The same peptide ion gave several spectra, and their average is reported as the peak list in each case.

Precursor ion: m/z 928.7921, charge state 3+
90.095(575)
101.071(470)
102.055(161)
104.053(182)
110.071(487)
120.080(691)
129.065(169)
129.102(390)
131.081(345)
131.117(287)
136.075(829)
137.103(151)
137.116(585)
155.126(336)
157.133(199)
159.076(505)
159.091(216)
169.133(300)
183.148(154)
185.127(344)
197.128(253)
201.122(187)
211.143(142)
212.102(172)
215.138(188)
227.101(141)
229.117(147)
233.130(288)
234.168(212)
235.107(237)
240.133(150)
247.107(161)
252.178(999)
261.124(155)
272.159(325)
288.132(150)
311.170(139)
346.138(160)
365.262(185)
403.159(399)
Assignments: 101.071 = imm. Q, 102.055 = imm. E, 104.053 = imm. M, 129.102 = y_1-H2O, 131.081 = a_2, 136.075 = imm. Y, 159.076 = b_2, 272.159 = b_3
Match: SALQYAAS[Carbamidomethyl]VAGLMITTEC[Carbamidomethyl]M[Carbamidomethyl]VTDLPK [very low, 30%]; SALQYAAS[Carbamidomethyl]VAGLM[Carbamidomethyl]ITTEC[Carbamidomethyl]MVTDLPK [very low, 15%]

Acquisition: This sample is of Escherichia coli origin. For these spectra the fragmentation method was HCD.